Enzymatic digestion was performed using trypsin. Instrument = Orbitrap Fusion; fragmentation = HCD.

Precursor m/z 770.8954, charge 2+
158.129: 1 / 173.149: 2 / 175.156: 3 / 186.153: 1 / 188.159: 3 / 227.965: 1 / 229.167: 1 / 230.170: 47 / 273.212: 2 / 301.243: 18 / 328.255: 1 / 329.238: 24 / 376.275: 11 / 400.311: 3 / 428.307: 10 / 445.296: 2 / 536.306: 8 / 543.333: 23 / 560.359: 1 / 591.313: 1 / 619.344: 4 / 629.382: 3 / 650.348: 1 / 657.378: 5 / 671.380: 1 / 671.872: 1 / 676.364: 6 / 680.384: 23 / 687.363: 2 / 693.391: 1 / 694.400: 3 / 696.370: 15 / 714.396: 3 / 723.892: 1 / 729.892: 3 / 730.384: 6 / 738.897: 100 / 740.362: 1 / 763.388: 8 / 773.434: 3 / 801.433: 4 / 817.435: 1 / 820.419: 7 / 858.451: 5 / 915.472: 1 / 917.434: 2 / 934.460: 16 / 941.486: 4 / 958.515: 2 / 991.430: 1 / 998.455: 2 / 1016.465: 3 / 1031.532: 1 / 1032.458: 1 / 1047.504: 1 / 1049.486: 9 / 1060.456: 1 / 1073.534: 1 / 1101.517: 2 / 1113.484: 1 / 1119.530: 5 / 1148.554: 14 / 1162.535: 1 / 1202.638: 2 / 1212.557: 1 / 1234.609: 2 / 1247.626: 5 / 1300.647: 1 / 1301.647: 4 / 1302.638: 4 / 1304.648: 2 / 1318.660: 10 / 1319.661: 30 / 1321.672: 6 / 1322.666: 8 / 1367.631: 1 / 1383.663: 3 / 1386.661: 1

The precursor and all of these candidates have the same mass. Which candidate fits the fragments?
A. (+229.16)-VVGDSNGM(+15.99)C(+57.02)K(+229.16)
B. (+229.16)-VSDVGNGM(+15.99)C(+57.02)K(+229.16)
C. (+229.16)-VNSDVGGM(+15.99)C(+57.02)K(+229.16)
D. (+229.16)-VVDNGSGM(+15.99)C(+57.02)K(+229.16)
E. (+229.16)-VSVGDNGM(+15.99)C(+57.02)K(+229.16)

D, peptide (+229.16)-VVDNGSGM(+15.99)C(+57.02)K(+229.16). Per candidate, the matched b and y ions number 9 for A, 7 for B, 7 for C, 13 for D and 7 for E.

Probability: 0.99
Fragment ions:
mz,ion
376.275,y1
536.306,y2
740.362,y4
998.455,y7
1113.484,y8
1212.557,y9
329.238,b1
428.307,b2
543.333,b3
657.378,b4
714.396,b5
801.433,b6
858.451,b7
619.344,y3-CH4SO
676.364,y4-CH4SO
820.419,y6-CH4SO
934.460,y7-CH4SO
1049.486,y8-CH4SO
1148.554,y9-CH4SO
941.486,b8-CH4SO
1101.517,b9-CH4SO
301.243,a1
400.311,a2
629.382,a4
773.434,a6
738.897,parent-CH4SO 2+
230.170,cleaved tag